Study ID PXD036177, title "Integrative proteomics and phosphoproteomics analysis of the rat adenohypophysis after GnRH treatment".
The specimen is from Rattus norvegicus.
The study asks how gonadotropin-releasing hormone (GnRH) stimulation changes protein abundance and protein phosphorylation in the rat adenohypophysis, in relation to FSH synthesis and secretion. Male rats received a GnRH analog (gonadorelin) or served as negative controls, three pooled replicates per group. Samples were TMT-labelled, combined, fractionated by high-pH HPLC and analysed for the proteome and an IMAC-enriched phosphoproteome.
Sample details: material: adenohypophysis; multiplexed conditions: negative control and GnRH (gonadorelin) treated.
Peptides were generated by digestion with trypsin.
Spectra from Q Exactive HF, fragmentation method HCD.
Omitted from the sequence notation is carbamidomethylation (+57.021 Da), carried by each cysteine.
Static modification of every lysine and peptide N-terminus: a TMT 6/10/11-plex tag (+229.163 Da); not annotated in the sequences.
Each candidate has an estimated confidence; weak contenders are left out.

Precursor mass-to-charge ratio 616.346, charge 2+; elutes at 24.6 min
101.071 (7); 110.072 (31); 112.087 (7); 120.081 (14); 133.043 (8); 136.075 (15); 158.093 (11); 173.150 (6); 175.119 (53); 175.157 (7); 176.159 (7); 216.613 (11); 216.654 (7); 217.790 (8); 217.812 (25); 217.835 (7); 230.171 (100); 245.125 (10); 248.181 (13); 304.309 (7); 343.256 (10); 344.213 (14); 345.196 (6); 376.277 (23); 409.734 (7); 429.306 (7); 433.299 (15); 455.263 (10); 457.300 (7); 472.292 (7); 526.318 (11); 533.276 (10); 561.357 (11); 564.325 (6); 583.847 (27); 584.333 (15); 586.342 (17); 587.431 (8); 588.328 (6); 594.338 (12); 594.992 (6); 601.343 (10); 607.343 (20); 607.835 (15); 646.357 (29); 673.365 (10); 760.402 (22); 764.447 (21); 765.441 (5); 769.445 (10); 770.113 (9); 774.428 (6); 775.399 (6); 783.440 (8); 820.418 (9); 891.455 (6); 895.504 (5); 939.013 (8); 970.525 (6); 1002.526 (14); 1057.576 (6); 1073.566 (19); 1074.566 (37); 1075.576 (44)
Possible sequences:
#1 NLESSPLSR: 0.99
PTMs: only the fixed ones
Formula: C49[13C]4H91N14[15N]O18
Intensity explained: 39%
Organism: Rattus norvegicus
Measured neutral mass: 1230.677 Da
Residues the ladder does not order: P6-L7
Fragment matches: 230.17: tag ion, 175.12: y1, 646.36: y6, 760.40: b5, 607.34: precursor-H2O²⁺, 586.34: b3, 607.84: precursor-NH3²⁺, 344.21: b1, 158.09: y1-NH3, 455.26: y4-NH3, 673.37: b4, 245.13: y2-NH3, 472.29: y4, 457.30: b2, 112.09: imm(R-NH3), 429.31: a2, 970.53: b7, 775.40: y7, 1057.58: b8